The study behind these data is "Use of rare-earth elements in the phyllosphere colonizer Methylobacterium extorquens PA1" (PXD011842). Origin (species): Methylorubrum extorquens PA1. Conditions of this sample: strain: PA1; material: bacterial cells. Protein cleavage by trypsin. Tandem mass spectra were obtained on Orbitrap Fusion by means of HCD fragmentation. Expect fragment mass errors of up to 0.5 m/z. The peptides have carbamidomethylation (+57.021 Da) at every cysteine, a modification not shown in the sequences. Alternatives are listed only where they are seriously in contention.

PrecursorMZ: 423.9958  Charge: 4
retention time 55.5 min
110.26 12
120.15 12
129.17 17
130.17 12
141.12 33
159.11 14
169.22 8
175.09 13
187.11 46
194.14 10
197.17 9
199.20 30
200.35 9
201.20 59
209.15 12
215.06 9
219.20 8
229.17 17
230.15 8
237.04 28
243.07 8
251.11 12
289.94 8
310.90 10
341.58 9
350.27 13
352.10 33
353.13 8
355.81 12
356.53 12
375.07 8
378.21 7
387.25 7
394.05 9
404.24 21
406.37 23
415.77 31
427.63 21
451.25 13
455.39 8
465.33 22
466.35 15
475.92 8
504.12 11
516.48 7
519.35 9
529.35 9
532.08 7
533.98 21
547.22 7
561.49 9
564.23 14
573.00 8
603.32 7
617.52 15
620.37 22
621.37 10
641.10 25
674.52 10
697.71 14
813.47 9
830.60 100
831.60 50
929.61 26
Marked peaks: 159.11 is a2, 175.09 is y1, 187.11 is b2, 310.90 is y5 2+ or y8 3+, 387.25 is y3-NH3, 404.24 is y3, 415.77 is y7 2+, 465.33 is y8 2+ or y12 3+, 519.35 is y4, 533.98 is y9 2+, 603.32 is y5-NH3, 620.37 is y5, 621.37 is y5 isotope, 641.10 is y11 2+, 697.71 is y12 2+, 813.47 is y7-NH3, 830.60 is y7, 831.60 is y7 isotope, 929.61 is y8
Hits:
- ADIITLHVPLTDKTR	99%
Formula: C75H129N21O23
Monoisotopic mass: 1691.9570 Da
Intensity explained: 43%
Precursor neutral mass: 1691.954 Da
Order not fixed by the main ion series: A1-D2, T5-L6, P9-L10, K13-T14